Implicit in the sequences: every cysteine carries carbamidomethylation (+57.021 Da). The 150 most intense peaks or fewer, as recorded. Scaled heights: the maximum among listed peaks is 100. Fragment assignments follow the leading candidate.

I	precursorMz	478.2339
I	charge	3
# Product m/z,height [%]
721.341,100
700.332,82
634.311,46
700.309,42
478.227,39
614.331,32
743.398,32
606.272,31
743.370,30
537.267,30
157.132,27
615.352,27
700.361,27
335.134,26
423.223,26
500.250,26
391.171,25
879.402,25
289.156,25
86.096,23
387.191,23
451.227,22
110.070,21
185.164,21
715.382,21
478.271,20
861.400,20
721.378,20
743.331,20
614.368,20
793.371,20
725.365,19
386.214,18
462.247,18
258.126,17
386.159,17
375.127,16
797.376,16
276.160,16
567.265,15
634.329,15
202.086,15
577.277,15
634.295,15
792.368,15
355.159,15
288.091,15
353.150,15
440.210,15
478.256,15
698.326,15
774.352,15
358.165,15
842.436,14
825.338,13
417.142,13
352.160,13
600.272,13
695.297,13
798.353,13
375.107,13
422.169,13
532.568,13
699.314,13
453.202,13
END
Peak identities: 462.247 y4, 577.277 y5 +D, 634.311 y6 +G, 721.341 y7 +S, 792.368 y8 +A, 879.402 y9 +S, 440.210 y9^2, 352.160 y7-H2O^2, 774.352 y8-H2O, 861.400 y9-H2O, 537.267 b6-NH3, 157.132 a2, 86.096 Imm-L/I
Shortlist:
1. AINGPTSASGDDISK (90%)
Mass error: -3.0 ppm | Explained intensity: 25% | Protein match: RNA-binding protein FXR1 (FXR1, P51114) | Species: Homo sapiens | Observed mass: 1431.680 Da | Order taken from the database: A1-T6, D12-K15

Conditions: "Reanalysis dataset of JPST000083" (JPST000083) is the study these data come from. The material is from Homo sapiens. Sample conditions: strain: 414C2 induced pluripotent stem cell line; material: cells. For digestion, trypsin was used. Spectrometer: TripleTOF 5600.